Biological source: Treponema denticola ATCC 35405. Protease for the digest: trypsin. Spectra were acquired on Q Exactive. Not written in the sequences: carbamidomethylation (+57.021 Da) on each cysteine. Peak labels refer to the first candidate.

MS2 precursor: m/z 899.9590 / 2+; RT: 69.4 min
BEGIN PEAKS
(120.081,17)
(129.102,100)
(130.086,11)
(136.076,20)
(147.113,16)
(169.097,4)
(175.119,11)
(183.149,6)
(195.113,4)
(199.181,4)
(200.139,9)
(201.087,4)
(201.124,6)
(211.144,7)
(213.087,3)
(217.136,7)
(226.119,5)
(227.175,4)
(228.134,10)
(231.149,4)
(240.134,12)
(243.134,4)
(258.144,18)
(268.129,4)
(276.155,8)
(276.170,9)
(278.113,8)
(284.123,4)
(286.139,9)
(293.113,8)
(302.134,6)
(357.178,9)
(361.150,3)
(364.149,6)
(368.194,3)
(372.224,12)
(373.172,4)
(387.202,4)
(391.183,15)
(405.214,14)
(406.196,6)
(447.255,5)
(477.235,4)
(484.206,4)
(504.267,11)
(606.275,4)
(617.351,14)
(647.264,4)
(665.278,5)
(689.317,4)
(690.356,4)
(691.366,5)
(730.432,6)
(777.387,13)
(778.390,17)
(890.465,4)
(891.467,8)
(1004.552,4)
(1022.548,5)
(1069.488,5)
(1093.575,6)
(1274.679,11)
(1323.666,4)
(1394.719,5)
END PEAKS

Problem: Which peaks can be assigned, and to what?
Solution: 147.113 is y1 | 276.155 is y2 | 391.183 is y3 | 504.267 is y4 | 617.351 is y5 | 730.432 is y6 | 1022.548 is y8 | 1093.575 is y9 | 1323.666 is y11 | 1394.719 is y12 | 276.170 is b2 | 405.214 is b3 | 777.387 is b7 | 1069.488 is b9 | 129.102 is y1-H2O | 130.086 is y1-NH3 | 258.144 is y2-H2O | 373.172 is y3-H2O | 387.202 is b3-H2O | 689.317 is b6-NH3 | 284.123 is internal-EAT-H2O | 302.134 is internal-EAT | 364.149 is internal-EAY | 406.196 is internal-YEI | 477.235 is internal-AYEI | 120.081 is F immonium | 136.076 is Y immonium

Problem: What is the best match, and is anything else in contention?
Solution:
* FKEATEAYEILIDEK [very strong]

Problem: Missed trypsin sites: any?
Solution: Missed sites: 1, after K2.